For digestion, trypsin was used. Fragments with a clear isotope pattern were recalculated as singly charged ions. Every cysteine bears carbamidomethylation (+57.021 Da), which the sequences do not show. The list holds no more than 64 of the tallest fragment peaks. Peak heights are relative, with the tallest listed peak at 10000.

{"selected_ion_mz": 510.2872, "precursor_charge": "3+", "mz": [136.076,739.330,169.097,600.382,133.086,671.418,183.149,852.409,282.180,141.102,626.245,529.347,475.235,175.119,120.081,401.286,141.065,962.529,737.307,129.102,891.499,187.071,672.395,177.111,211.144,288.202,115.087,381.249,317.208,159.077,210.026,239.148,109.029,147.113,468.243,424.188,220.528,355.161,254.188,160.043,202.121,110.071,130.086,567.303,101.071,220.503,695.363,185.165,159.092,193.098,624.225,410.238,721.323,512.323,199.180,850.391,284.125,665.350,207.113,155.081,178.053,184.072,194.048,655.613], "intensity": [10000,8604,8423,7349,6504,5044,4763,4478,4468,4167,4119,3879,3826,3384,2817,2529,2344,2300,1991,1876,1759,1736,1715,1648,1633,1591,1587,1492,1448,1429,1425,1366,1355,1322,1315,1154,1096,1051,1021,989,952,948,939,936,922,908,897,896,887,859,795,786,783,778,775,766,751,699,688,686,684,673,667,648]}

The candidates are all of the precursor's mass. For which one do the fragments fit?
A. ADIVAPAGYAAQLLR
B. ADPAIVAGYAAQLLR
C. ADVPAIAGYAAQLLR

B fits best. Matching b and y ions: 11 for A, 14 for B and 11 for C.

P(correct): 99%
Fragment annotation: 101.071 [imm Q], 136.076 [imm Y], 159.077 [a2], 175.119 [y1], 187.071 [b2], 282.180 [int(PAI)], 284.125 [b3], 288.202 [y2], 355.161 [b4], 381.249 [int(PAIV)], 401.286 [y3], 468.243 [b5], 512.323 [y4-NH3], 529.347 [y4], 567.303 [b6], 600.382 [y5], 671.418 [y6], 695.363 [b8], 891.499 [y8], 962.529 [y9]